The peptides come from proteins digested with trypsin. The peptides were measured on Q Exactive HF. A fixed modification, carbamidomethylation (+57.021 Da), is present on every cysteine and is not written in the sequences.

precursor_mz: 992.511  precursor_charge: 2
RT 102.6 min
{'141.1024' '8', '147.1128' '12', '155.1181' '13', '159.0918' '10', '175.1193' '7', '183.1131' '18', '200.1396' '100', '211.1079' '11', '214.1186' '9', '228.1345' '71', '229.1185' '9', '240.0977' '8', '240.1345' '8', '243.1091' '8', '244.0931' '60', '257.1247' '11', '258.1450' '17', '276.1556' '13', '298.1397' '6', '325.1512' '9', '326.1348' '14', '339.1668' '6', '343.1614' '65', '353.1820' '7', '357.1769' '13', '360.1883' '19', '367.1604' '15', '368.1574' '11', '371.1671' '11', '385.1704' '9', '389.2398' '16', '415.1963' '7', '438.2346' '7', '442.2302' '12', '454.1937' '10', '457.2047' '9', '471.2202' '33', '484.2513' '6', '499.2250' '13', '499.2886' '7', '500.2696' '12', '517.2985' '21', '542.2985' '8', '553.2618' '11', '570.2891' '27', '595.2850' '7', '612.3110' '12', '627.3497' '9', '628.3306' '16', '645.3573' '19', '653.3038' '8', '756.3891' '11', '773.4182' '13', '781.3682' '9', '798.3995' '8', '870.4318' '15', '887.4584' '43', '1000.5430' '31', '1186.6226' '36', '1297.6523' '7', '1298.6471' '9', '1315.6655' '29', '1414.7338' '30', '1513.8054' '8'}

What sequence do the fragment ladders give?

The precursor ion (m/z 992.511, charge 2+) has a neutral mass of 1983.007 Da.

In the y series, reading runs from the C-terminus and begins at water plus a proton (19.018):
y1 147.1128: +128.0950 = K
y2 276.1556: +129.0428 = E
y3 389.2398: +113.0842 = L/I
y4 517.2985: +128.0587 = Q
y5 645.3573: +128.0588 = Q
y6 773.4182: +128.0609 = Q
y7 887.4584: +114.0402 = N
y8 1000.5430: +113.0846 = L/I
y9 1186.6226: +186.0796 = W
y10 1315.6655: +129.0429 = E
y11 1414.7338: +99.0683 = V
y12 1513.8054: +99.0716 = V
Between the last y ion and the whole peptide (MH+): 470.21 = unidentified residues

b ladder from the N-terminus, baseline proton = 1.007:
b2 228.1345: +227.1272 = perhaps A + R, or L/I + N, or Q + V (order unknown)
b3 343.1614: +115.0269 = D
b4 471.2202: +128.0588 = Q
b5 570.2891: +99.0689 = V
b7 798.3995: +228.1104 = perhaps D + L/I, or E + V, or M + P (order unknown)

Result: [gap 227.1272]DQVVEWLNQQQLEK, incomplete where a mass is shown. L = Leu or Ile.

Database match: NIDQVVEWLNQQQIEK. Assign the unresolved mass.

227.1272: NI, 227.127 by calculation
Total: 1983.006 Da calculated, 1983.007 Da from the precursor.

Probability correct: 99%
Fragment ions:
147.1128	y1+
159.0918	immonium W
200.1396	a2+
211.1079	b2-NH3+
228.1345	b2+
229.1185	internal ID
243.1091	internal NQ
244.0931	internal DQ
257.1247	internal QQ
258.1450	y2-H2O+
276.1556	y2+
325.1512	b3-H2O+
326.1348	b3-NH3+
343.1614	b3+
357.1769	internal IDQ
371.1671	internal NQQ
389.2398	y3+
415.1963	internal VEW
442.2302	internal DQVV
454.1937	b4-NH3+
471.2202	b4+
484.2513	internal LNQQ
499.2250	internal NQQQ
499.2886	y4-H2O+
500.2696	y4-NH3+
517.2985	y4+
553.2618	b5-NH3+
570.2891	b5+
627.3497	y5-H2O+
628.3306	y5-NH3+
645.3573	y5+
756.3891	y6-NH3+
773.4182	y6+
781.3682	b7-NH3+
798.3995	b7+
870.4318	y7-NH3+
887.4584	y7+
1000.5430	y8+
1186.6226	y9+
1297.6523	y10-H2O+
1298.6471	y10-NH3+
1315.6655	y10+
1414.7338	y11+
1513.8054	y12+